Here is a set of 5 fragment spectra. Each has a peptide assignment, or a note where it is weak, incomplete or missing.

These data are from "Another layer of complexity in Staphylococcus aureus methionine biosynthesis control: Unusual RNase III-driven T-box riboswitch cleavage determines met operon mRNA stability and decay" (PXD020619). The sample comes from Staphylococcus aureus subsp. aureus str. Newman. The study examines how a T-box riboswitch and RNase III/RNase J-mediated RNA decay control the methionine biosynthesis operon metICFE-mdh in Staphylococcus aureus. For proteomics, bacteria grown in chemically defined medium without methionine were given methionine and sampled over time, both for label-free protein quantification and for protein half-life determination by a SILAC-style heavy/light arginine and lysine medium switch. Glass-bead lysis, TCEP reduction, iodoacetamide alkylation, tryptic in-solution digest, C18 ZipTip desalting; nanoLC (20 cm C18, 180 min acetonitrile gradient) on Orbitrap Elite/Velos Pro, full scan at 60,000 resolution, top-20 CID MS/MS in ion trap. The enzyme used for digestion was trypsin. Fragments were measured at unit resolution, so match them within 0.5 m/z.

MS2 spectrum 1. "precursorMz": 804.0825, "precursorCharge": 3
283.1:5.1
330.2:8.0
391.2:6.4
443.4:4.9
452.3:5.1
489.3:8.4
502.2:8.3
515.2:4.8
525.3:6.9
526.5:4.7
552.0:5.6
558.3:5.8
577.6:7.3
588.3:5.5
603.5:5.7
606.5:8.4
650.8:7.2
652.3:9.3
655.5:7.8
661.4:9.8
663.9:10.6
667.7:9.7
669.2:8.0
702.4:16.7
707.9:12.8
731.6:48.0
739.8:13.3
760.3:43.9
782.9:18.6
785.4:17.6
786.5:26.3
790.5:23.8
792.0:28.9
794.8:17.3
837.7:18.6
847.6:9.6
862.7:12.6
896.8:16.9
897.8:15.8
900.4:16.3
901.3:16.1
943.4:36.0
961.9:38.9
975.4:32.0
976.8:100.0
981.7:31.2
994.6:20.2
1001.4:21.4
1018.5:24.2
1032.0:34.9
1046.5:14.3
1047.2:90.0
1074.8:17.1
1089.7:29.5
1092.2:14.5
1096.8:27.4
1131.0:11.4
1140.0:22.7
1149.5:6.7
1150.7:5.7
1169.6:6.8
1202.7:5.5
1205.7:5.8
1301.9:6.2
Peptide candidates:
* ISVGIEDTEDLVDDLK(+8)QALDTL, weak, 40%
* anything else, weak, 60%
Annotation:
283.1:5.1 (unassigned)
330.2:8.0 (y3-H2O)
391.2:6.4 (unassigned)
443.4:4.9 (y4-H2O)
452.3:5.1 (b5-H2O)
489.3:8.4 (unassigned)
502.2:8.3 (unassigned)
515.2:4.8 (unassigned)
525.3:6.9 (unassigned)
526.5:4.7 (unassigned)
552.0:5.6 (unassigned)
558.3:5.8 (unassigned)
577.6:7.3 (unassigned)
588.3:5.5 (unassigned)
603.5:5.7 (unassigned)
606.5:8.4 (unassigned)
650.8:7.2 (unassigned)
652.3:9.3 (unassigned)
655.5:7.8 (unassigned)
661.4:9.8 (unassigned)
663.9:10.6 (unassigned)
667.7:9.7 (unassigned)
669.2:8.0 (unassigned)
702.4:16.7 (unassigned)
707.9:12.8 (unassigned)
731.6:48.0 (unassigned)
739.8:13.3 (unassigned)
760.3:43.9 (unassigned)
782.9:18.6 (unassigned)
785.4:17.6 (unassigned)
786.5:26.3 (unassigned)
790.5:23.8 (unassigned)
792.0:28.9 (unassigned)
794.8:17.3 (unassigned)
837.7:18.6 (unassigned)
847.6:9.6 (unassigned)
862.7:12.6 (unassigned)
896.8:16.9 (unassigned)
897.8:15.8 (unassigned)
900.4:16.3 (unassigned)
901.3:16.1 (unassigned)
943.4:36.0 (unassigned)
961.9:38.9 (unassigned)
975.4:32.0 (b18++)
976.8:100.0 (unassigned)
981.7:31.2 (unassigned)
994.6:20.2 (unassigned)
1001.4:21.4 (unassigned)
1018.5:24.2 (y18-H2O++)
1032.0:34.9 (b19++)
1046.5:14.3 (unassigned)
1047.2:90.0 (y19-H2O++)
1074.8:17.1 (unassigned)
1089.7:29.5 (b20++)
1092.2:14.5 (unassigned)
1096.8:27.4 (y20-H2O++)
1131.0:11.4 (b21-H2O++)
1140.0:22.7 (b21++ or y21-H2O++)
1149.5:6.7 (unassigned)
1150.7:5.7 (unassigned)
1169.6:6.8 (unassigned)
1202.7:5.5 (unassigned)
1205.7:5.8 (unassigned)
1301.9:6.2 (unassigned)

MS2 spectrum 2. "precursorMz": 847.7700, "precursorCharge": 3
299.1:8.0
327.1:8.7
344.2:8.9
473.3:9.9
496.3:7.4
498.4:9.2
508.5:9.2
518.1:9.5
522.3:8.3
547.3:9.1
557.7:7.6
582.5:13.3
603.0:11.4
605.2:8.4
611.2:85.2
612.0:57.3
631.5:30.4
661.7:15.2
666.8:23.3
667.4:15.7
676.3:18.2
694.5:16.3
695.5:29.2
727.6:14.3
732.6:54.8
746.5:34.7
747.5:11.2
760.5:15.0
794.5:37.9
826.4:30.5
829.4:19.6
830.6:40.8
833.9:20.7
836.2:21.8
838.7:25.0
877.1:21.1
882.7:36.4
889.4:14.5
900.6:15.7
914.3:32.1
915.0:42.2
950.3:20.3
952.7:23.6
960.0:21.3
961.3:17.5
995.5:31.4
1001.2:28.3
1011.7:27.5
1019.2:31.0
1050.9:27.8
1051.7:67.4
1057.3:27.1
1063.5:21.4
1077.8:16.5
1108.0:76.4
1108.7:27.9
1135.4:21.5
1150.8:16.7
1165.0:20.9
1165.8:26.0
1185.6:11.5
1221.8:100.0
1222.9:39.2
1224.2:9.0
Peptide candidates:
* TNEIAGDGTTTATVLAQAMIQEGLK(+8), weak, 45%
* anything else, weak, 55%
Annotation:
299.1:8.0 (unassigned)
327.1:8.7 (b3-H2O)
344.2:8.9 (unassigned)
473.3:9.9 (unassigned)
496.3:7.4 (unassigned)
498.4:9.2 (unassigned)
508.5:9.2 (unassigned)
518.1:9.5 (unassigned)
522.3:8.3 (unassigned)
547.3:9.1 (unassigned)
557.7:7.6 (b12-H2O++)
582.5:13.3 (y5)
603.0:11.4 (unassigned)
605.2:8.4 (unassigned)
611.2:85.2 (unassigned)
612.0:57.3 (unassigned)
631.5:30.4 (unassigned)
661.7:15.2 (unassigned)
666.8:23.3 (b14++)
667.4:15.7 (unassigned)
676.3:18.2 (unassigned)
694.5:16.3 (unassigned)
695.5:29.2 (y6)
727.6:14.3 (unassigned)
732.6:54.8 (unassigned)
746.5:34.7 (unassigned)
747.5:11.2 (unassigned)
760.5:15.0 (unassigned)
794.5:37.9 (unassigned)
826.4:30.5 (y7)
829.4:19.6 (unassigned)
830.6:40.8 (unassigned)
833.9:20.7 (unassigned)
836.2:21.8 (unassigned)
838.7:25.0 (unassigned)
877.1:21.1 (unassigned)
882.7:36.4 (unassigned)
889.4:14.5 (unassigned)
900.6:15.7 (unassigned)
914.3:32.1 (unassigned)
915.0:42.2 (b19-H2O++)
950.3:20.3 (unassigned)
952.7:23.6 (unassigned)
960.0:21.3 (unassigned)
961.3:17.5 (unassigned)
995.5:31.4 (unassigned)
1001.2:28.3 (unassigned)
1011.7:27.5 (unassigned)
1019.2:31.0 (unassigned)
1050.9:27.8 (unassigned)
1051.7:67.4 (unassigned)
1057.3:27.1 (unassigned)
1063.5:21.4 (unassigned)
1077.8:16.5 (unassigned)
1108.0:76.4 (unassigned)
1108.7:27.9 (unassigned)
1135.4:21.5 (unassigned)
1150.8:16.7 (unassigned)
1165.0:20.9 (unassigned)
1165.8:26.0 (unassigned)
1185.6:11.5 (unassigned)
1221.8:100.0 (unassigned)
1222.9:39.2 (unassigned)
1224.2:9.0 (unassigned)

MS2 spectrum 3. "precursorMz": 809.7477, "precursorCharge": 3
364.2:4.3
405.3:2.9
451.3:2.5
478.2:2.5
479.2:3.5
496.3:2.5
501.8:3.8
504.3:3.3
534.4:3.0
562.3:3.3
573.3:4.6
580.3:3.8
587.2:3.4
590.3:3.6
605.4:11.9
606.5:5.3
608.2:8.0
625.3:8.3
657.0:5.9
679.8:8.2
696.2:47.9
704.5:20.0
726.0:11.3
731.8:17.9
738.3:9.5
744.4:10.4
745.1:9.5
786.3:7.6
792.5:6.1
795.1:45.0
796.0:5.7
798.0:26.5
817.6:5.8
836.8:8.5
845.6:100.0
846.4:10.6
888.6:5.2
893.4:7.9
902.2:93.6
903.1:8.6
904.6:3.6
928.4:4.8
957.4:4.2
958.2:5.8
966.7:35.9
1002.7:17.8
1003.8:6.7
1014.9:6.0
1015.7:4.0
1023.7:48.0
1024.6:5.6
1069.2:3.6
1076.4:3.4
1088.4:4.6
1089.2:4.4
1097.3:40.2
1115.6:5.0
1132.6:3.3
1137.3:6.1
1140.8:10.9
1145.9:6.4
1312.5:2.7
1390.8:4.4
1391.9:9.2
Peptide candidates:
* FSFNELTTENEINAIVAEIHK(+8), very strong, 99%
Error: +0.2 ppm
Matched intensity: 69%
Source protein: cysteine desulfurase (NWMN_1524, A0A0H3KD37)
Annotation:
364.2:4.3 (b3-H2O)
405.3:2.9 (y3)
451.3:2.5 (unassigned)
478.2:2.5 (b4-H2O)
479.2:3.5 (b4-NH3)
496.3:2.5 (b4)
501.8:3.8 (y9++)
504.3:3.3 (unassigned)
534.4:3.0 (y4)
562.3:3.3 (unassigned)
573.3:4.6 (unassigned)
580.3:3.8 (unassigned)
587.2:3.4 (unassigned)
590.3:3.6 (unassigned)
605.4:11.9 (y5)
606.5:5.3 (y5 13C)
608.2:8.0 (b5-NH3)
625.3:8.3 (b5)
657.0:5.9 (unassigned)
679.8:8.2 (y12++)
696.2:47.9 (unassigned)
704.5:20.0 (y6)
726.0:11.3 (unassigned)
731.8:17.9 (y19+++)
738.3:9.5 (b6)
744.4:10.4 (y13++)
745.1:9.5 (unassigned)
786.3:7.6 (unassigned)
792.5:6.1 (unassigned)
795.1:45.0 (y14++)
796.0:5.7 (unassigned)
798.0:26.5 (unassigned)
817.6:5.8 (y7)
836.8:8.5 (y15-H2O++ or y15-NH3++)
845.6:100.0 (y15++)
846.4:10.6 (unassigned)
888.6:5.2 (y8)
893.4:7.9 (unassigned)
902.2:93.6 (y16++)
903.1:8.6 (unassigned)
904.6:3.6 (unassigned)
928.4:4.8 (unassigned)
957.4:4.2 (unassigned)
958.2:5.8 (unassigned)
966.7:35.9 (y17++)
1002.7:17.8 (y9)
1003.8:6.7 (y9 13C)
1014.9:6.0 (unassigned)
1015.7:4.0 (unassigned)
1023.7:48.0 (y18++)
1024.6:5.6 (unassigned)
1069.2:3.6 (unassigned)
1076.4:3.4 (unassigned)
1088.4:4.6 (unassigned)
1089.2:4.4 (unassigned)
1097.3:40.2 (y19++)
1115.6:5.0 (unassigned)
1132.6:3.3 (unassigned)
1137.3:6.1 (b20++)
1140.8:10.9 (y20++)
1145.9:6.4 (unassigned)
1312.5:2.7 (b11)
1390.8:4.4 (unassigned)
1391.9:9.2 (unassigned)

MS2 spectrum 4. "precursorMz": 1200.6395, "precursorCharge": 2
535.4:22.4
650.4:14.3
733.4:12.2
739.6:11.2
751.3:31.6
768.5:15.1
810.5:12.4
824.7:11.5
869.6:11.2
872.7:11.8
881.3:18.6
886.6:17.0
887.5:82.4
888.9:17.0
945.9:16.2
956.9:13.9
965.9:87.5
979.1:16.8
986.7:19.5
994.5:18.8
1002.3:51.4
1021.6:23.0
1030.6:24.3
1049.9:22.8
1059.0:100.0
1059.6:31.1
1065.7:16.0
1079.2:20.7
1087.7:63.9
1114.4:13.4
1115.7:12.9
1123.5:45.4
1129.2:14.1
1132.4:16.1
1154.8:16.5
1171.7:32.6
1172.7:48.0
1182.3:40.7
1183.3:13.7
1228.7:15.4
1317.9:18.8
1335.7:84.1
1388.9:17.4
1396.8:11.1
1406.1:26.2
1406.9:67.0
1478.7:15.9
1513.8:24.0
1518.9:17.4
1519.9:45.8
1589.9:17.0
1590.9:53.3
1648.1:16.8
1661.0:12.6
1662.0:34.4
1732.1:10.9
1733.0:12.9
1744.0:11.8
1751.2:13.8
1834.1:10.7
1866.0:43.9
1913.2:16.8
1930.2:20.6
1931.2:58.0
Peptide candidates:
* IINEPTAAALAYGLDK(+8)TDK(+8)DEK(+8), very strong, 99%
Error: -0.1 ppm
Matched intensity: 57%
Source protein: Chaperone protein DnaK (dnaK, A6QHC3)
Annotation:
535.4:22.4 (y4)
650.4:14.3 (y5 or b6-H2O)
733.4:12.2 (y6-H2O)
739.6:11.2 (b7)
751.3:31.6 (y6)
768.5:15.1 (unassigned)
810.5:12.4 (b8)
824.7:11.5 (unassigned)
869.6:11.2 (y7-H2O)
872.7:11.8 (unassigned)
881.3:18.6 (b9)
886.6:17.0 (unassigned)
887.5:82.4 (y7)
888.9:17.0 (unassigned)
945.9:16.2 (unassigned)
956.9:13.9 (unassigned)
965.9:87.5 (y18++)
979.1:16.8 (unassigned)
986.7:19.5 (unassigned)
994.5:18.8 (b10)
1002.3:51.4 (y8)
1021.6:23.0 (unassigned)
1030.6:24.3 (y19++)
1049.9:22.8 (unassigned)
1059.0:100.0 (unassigned)
1059.6:31.1 (unassigned)
1065.7:16.0 (b11)
1079.2:20.7 (unassigned)
1087.7:63.9 (y20++)
1114.4:13.4 (unassigned)
1115.7:12.9 (y9)
1123.5:45.4 (unassigned)
1129.2:14.1 (unassigned)
1132.4:16.1 (unassigned)
1154.8:16.5 (unassigned)
1171.7:32.6 (unassigned)
1172.7:48.0 (y10)
1182.3:40.7 (unassigned)
1183.3:13.7 (unassigned)
1228.7:15.4 (b12)
1317.9:18.8 (unassigned)
1335.7:84.1 (y11)
1388.9:17.4 (unassigned)
1396.8:11.1 (unassigned)
1406.1:26.2 (unassigned)
1406.9:67.0 (y12)
1478.7:15.9 (unassigned)
1513.8:24.0 (b15)
1518.9:17.4 (unassigned)
1519.9:45.8 (y13)
1589.9:17.0 (unassigned)
1590.9:53.3 (y14)
1648.1:16.8 (unassigned)
1661.0:12.6 (unassigned)
1662.0:34.4 (y15)
1732.1:10.9 (unassigned)
1733.0:12.9 (y16 or b17-H2O)
1744.0:11.8 (unassigned)
1751.2:13.8 (b17)
1834.1:10.7 (y17)
1866.0:43.9 (b18)
1913.2:16.8 (unassigned)
1930.2:20.6 (unassigned)
1931.2:58.0 (y18)

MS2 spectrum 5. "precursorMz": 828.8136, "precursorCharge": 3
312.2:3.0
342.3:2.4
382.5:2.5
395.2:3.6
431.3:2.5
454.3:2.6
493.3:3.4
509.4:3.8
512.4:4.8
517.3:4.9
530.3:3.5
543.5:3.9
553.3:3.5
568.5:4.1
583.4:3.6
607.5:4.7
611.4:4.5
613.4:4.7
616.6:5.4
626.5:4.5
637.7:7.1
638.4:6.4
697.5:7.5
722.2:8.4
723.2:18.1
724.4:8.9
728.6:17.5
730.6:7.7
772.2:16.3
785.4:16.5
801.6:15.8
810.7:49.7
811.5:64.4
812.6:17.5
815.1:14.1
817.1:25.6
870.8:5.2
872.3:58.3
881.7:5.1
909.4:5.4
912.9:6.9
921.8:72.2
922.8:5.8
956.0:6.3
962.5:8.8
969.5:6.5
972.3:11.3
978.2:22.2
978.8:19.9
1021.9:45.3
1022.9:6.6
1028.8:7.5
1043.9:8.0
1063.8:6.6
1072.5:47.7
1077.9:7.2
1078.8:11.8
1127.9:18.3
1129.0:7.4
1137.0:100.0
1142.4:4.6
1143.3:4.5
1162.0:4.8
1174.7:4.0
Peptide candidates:
* LVETSLVNAIGISVAHTALNLNVK(+8), strong, 90%
Error: -0.5 ppm
Matched intensity: 45%
Source protein: Pyruvate kinase (pyk, Q99TG5)
Annotation:
312.2:3.0 (unassigned)
342.3:2.4 (b3)
382.5:2.5 (unassigned)
395.2:3.6 (unassigned)
431.3:2.5 (unassigned)
454.3:2.6 (unassigned)
493.3:3.4 (unassigned)
509.4:3.8 (unassigned)
512.4:4.8 (unassigned)
517.3:4.9 (unassigned)
530.3:3.5 (b5)
543.5:3.9 (unassigned)
553.3:3.5 (unassigned)
568.5:4.1 (unassigned)
583.4:3.6 (unassigned)
607.5:4.7 (unassigned)
611.4:4.5 (unassigned)
613.4:4.7 (unassigned)
616.6:5.4 (unassigned)
626.5:4.5 (unassigned)
637.7:7.1 (unassigned)
638.4:6.4 (unassigned)
697.5:7.5 (unassigned)
722.2:8.4 (unassigned)
723.2:18.1 (y14++)
724.4:8.9 (unassigned)
728.6:17.5 (unassigned)
730.6:7.7 (unassigned)
772.2:16.3 (unassigned)
785.4:16.5 (unassigned)
801.6:15.8 (unassigned)
810.7:49.7 (unassigned)
811.5:64.4 (unassigned)
812.6:17.5 (unassigned)
815.1:14.1 (y16++)
817.1:25.6 (unassigned)
870.8:5.2 (unassigned)
872.3:58.3 (y17++)
881.7:5.1 (unassigned)
909.4:5.4 (unassigned)
912.9:6.9 (unassigned)
921.8:72.2 (y18++)
922.8:5.8 (unassigned)
956.0:6.3 (unassigned)
962.5:8.8 (unassigned)
969.5:6.5 (unassigned)
972.3:11.3 (unassigned)
978.2:22.2 (y19++)
978.8:19.9 (unassigned)
1021.9:45.3 (y20++)
1022.9:6.6 (unassigned)
1028.8:7.5 (unassigned)
1043.9:8.0 (unassigned)
1063.8:6.6 (unassigned)
1072.5:47.7 (y21++)
1077.9:7.2 (unassigned)
1078.8:11.8 (unassigned)
1127.9:18.3 (y22-H2O++)
1129.0:7.4 (unassigned)
1137.0:100.0 (y22++)
1142.4:4.6 (unassigned)
1143.3:4.5 (unassigned)
1162.0:4.8 (unassigned)
1174.7:4.0 (unassigned)